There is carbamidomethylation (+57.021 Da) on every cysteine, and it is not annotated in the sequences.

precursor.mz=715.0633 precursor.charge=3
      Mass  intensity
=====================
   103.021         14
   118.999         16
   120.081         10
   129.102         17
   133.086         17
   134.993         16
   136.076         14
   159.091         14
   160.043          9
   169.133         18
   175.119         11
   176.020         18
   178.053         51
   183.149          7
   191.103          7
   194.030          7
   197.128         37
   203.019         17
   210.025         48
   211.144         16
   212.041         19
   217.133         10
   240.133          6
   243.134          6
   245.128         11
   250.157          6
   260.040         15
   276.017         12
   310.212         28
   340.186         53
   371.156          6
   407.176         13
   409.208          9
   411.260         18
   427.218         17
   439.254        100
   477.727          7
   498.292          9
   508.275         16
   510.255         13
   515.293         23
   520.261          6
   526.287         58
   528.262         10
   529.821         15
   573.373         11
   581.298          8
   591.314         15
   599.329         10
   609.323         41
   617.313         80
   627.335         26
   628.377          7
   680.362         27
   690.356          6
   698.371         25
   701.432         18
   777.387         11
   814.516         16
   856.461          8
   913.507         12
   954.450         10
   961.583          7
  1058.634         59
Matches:
- QKSEEPSVSLPFLQTALLR [90%]
Formula: C96H159N25O30; Monoisotopic mass: 2142.1685 Da; Protein match: Centrosomal protein of 170 kDa (Cep170, Q6A065); Species: Mus musculus; Observed mass: 2142.168 Da; Residues whose order the peaks leave open: Q1-L10, T15-L18
Annotated peaks:
- b2-H2O++, 120.081
- y1, 175.119
- b2-NH3, 240.133
- b9-H2O++, 477.727
- y9++, 529.821
- y5, 573.373
- y6, 701.432
- b14-NH3++, 777.387
- y7, 814.516
- b9-H2O, 954.450
- y8, 961.583
- y9, 1058.634

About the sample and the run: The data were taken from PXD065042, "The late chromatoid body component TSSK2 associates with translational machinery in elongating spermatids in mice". The sample was taken from Mus musculus. Experimental condition: strain: C57BL/6; material: testis lysate; treatment: anti-TSSK2 immunoprecipitation; extract: co-immunoprecipitation on Protein G beads. Protease for the digest: trypsin. Spectra were acquired by HCD fragmentation; the instrument was Q Exactive HF.